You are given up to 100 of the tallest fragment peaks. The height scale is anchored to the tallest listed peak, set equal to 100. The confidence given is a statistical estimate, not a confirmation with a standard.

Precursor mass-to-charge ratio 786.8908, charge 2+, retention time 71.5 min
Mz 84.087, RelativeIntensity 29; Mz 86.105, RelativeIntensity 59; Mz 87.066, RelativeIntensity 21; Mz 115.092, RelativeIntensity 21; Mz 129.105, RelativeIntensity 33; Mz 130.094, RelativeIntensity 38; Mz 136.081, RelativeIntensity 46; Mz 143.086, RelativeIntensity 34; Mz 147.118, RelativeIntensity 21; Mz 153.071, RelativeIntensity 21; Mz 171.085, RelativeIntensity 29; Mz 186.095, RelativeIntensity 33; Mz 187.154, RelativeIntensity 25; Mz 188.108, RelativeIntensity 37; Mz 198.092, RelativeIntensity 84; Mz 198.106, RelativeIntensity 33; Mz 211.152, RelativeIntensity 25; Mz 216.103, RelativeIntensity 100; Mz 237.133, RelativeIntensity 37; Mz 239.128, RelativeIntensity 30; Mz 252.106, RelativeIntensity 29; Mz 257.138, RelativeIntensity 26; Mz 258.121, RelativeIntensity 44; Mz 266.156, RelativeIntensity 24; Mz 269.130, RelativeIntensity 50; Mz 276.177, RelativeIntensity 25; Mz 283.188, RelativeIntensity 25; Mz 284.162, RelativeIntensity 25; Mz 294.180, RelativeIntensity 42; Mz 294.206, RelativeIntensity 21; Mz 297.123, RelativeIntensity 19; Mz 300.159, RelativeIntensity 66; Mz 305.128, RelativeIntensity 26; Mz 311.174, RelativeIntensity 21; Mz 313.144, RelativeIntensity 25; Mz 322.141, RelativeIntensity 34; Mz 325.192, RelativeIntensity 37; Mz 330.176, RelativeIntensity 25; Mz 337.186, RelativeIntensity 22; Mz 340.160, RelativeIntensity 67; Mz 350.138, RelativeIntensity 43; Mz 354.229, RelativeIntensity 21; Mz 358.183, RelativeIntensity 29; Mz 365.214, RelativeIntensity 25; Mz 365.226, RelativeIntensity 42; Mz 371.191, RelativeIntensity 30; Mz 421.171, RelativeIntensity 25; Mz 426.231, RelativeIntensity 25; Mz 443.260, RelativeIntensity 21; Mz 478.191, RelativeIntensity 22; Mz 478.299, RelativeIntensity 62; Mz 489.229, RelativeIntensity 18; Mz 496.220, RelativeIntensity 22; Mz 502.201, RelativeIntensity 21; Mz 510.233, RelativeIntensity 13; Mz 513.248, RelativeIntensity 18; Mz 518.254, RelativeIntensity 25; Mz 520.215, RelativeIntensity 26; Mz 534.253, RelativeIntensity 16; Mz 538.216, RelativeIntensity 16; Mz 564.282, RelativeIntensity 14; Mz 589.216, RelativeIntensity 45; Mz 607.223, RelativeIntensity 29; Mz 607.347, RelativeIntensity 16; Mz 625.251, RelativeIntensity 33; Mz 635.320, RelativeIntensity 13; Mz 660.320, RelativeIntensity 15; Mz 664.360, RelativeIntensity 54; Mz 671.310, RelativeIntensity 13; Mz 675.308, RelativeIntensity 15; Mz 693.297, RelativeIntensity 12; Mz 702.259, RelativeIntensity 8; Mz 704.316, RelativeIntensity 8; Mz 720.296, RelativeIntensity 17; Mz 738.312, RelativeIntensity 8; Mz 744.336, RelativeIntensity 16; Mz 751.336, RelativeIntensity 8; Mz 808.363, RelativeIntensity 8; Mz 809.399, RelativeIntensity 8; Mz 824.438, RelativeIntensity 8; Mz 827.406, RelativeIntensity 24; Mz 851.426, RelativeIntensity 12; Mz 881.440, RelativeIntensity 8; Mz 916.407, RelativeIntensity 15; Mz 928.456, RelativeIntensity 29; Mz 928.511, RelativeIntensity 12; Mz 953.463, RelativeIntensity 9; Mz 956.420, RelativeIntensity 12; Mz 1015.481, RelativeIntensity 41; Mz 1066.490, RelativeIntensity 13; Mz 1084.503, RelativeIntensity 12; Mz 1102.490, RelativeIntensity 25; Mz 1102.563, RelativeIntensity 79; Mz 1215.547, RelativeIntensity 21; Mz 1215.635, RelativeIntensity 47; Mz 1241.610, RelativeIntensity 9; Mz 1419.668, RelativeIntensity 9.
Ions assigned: b2 143.086, y1 147.118, y2 294.180, int. GEI 300.159, int. TYG 322.141, a4 330.176, b4-H2O 340.160, int. YGE 350.138, b4 358.183, y3 365.214, int. GEIA 371.191, y4 478.299, y5 607.347, y6 664.360, y7-H2O 809.399, y7 827.406, y8 928.456, y9 1015.481, y10-H2O 1084.503, y10 1102.563, y11 1215.635
Ranked matches:
* AANTLSSTYGEIAFK, probability 0.99
Chemical formula: C70H109N17O24
Calculated monoisotopic mass: 1571.7831 Da
Error: -10.2 ppm
Explained intensity: 30%
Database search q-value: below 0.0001

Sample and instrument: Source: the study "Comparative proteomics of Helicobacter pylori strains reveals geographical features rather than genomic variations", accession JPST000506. Sample details: organism: Helicobacter pylori. The protease here was trypsin.